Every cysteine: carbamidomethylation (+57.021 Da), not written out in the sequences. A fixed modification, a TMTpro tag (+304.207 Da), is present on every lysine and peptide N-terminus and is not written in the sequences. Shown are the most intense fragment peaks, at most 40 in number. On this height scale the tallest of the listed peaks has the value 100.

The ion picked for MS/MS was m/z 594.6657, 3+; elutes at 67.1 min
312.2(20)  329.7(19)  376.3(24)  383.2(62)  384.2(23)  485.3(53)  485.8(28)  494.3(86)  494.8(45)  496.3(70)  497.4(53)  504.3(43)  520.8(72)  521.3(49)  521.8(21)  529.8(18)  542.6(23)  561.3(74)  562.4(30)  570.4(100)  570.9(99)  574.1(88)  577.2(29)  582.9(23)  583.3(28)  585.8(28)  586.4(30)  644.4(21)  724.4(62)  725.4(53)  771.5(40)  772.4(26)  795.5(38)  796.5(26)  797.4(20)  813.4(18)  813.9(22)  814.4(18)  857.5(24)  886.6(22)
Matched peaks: {"312.2": "y2 +HR", "383.2": "y3 +A", "496.3": "y4 +L", "724.4": "y6 +EV", "795.5": "y7 +A", "376.3": "b1 +A", "504.3": "b2 +Q", "561.3": "b3 +G", "771.5": "b5 +PL", "886.6": "b6 +D", "494.3": "b7^2+ +T", "529.8": "b8^2+ +A", "485.3": "b7-H2O^2+", "520.8": "b8-H2O^2+", "384.2": "y3 M+1", "562.4": "b3 M+1"}
Interpretation: AQGPLDTAEVLAHR (near certain, 99%)
Modifications: only the fixed ones | Monoisotopic mass: 1780.9756 Da | Precursor mass error: -0.2 ppm | Share of listed intensity explained: 45% | Cleavages seen: 10 of 13 | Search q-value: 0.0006 | Cleavage: one end was not made by the enzyme

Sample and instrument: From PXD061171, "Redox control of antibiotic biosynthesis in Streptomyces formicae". Sample source (organism): Streptomyces formicae. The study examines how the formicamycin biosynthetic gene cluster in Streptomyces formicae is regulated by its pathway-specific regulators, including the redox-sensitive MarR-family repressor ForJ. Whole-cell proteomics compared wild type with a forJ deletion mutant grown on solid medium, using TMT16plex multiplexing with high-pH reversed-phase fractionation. Sample details: material: whole-cell biomass; medium: SFM agar; time: 5 days growth. Protease: trypsin. Fragmentation was carried out by CID, with Orbitrap Eclipse as the instrument. The fragment scans are low resolution (about ±0.5 m/z).